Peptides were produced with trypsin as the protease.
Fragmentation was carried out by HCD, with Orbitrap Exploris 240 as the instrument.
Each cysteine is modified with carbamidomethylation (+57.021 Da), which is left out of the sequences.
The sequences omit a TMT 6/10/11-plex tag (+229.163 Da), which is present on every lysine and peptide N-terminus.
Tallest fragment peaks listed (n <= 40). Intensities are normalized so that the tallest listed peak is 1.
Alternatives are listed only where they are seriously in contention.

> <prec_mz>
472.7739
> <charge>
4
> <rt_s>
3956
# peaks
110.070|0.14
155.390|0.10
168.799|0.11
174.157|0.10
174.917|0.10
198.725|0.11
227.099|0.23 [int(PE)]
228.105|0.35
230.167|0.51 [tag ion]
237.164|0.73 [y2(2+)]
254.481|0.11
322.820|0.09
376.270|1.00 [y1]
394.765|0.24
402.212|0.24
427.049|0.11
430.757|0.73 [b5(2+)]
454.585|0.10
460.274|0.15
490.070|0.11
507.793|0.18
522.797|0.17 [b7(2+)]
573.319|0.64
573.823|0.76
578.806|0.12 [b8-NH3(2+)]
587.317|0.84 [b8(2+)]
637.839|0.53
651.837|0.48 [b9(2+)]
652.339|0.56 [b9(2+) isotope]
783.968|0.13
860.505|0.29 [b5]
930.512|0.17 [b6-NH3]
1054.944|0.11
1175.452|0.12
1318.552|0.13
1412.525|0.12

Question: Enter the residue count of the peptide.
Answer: 12 residues long.

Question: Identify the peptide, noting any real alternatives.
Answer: VRIFDSPEELPK
Posterior probability: 0.99

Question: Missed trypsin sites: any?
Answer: Number missed: 1, directly after R2.

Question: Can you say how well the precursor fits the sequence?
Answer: Calculated m/z 472.7791 implies an error of -10.9 ppm.

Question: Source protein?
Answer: Nuclear pore complex protein Nup214 (Nup214, Q80U93), residues 25 to 36.